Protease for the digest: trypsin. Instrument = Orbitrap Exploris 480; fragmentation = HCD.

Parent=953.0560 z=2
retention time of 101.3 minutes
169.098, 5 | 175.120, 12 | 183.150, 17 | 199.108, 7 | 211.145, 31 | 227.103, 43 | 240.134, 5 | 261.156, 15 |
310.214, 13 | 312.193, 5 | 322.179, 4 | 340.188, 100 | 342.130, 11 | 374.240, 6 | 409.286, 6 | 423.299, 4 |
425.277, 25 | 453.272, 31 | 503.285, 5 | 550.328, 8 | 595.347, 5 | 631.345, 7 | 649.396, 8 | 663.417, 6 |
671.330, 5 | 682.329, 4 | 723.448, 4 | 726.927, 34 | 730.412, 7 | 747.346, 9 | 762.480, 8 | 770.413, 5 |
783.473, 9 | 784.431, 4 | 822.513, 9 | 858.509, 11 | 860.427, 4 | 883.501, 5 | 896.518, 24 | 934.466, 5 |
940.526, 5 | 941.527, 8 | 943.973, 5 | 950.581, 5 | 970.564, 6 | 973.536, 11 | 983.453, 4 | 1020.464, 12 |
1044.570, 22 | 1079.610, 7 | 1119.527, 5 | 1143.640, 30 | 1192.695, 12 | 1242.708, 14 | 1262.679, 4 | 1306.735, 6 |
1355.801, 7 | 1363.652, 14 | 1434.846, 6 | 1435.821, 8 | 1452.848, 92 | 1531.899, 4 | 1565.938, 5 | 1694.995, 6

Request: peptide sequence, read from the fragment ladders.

The precursor's neutral mass is 1904.097 Da, given m/z 953.0560 and charge 2+.

y fragments, read from the C-terminus, starting with one water and one proton (19.018):
y2 261.156: +242.138 = possibly E + L/I, or K + N (order not shown)
y3 374.240: +113.084 = L/I
y4 503.285: +129.045 = E
y5 631.345: +128.060 = Q
y6 730.412: +99.067 = V
y7 858.509: +128.097 = K
y8 973.536: +115.027 = D
y9 1044.570: +71.034 = A
y10 1143.640: +99.070 = V
y11 1242.708: +99.068 = V
y12 1355.801: +113.093 = L/I
y13 1452.848: +97.047 = P
y14 1565.938: +113.090 = L/I
y15 1694.995: +129.057 = E
From the final y ion to the full peptide (MH+): 210.11 = unidentified residues

With a proton (1.007) as the starting point, the b ladder from the N-terminus reads:
b2 211.145: +210.138 = possibly L/I + P (order not shown)
b3 340.188: +129.043 = E
b4 453.272: +113.084 = L/I
b5 550.328: +97.056 = P
b6 663.417: +113.089 = L/I
b7 762.480: +99.063 = V

Together the steps give (210.138 Da)ELPLVVADKVQEL(242.138 Da), with each open stretch written as its mass. L stands for leucine or isoleucine, which have the same mass.

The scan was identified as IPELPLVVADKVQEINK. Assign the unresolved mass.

The gap of 210.138 is IP, calculated 210.137.
The gap of 242.138 is NK, calculated 242.138.
The peptide's calculated mass is 1904.098 Da.

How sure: 99%
Interpreted peaks:
m/z 183.150: a2
m/z 199.108: internal PE-CO
m/z 211.145: b2
m/z 227.103: internal PE
m/z 261.156: y2
m/z 310.214: internal PLV
m/z 312.193: a3
m/z 322.179: b3-H2O
m/z 340.188: b3
m/z 374.240: y3
m/z 409.286: internal PLVV
m/z 423.299: internal LPLV
m/z 425.277: a4
m/z 453.272: b4
m/z 503.285: y4
m/z 550.328: b5
m/z 595.347: internal PLVVAD
m/z 631.345: y5
m/z 649.396: internal PELPLV
m/z 663.417: b6
m/z 726.927: y13^2+
m/z 730.412: y6
m/z 762.480: b7
m/z 783.473: y14^2+
m/z 858.509: y7
m/z 896.518: y16^2+
m/z 973.536: y8
m/z 1044.570: y9
m/z 1143.640: y10
m/z 1242.708: y11
m/z 1355.801: y12
m/z 1434.846: y13-H2O
m/z 1435.821: y13-NH3
m/z 1452.848: y13
m/z 1531.899: b14
m/z 1565.938: y14
m/z 1694.995: y15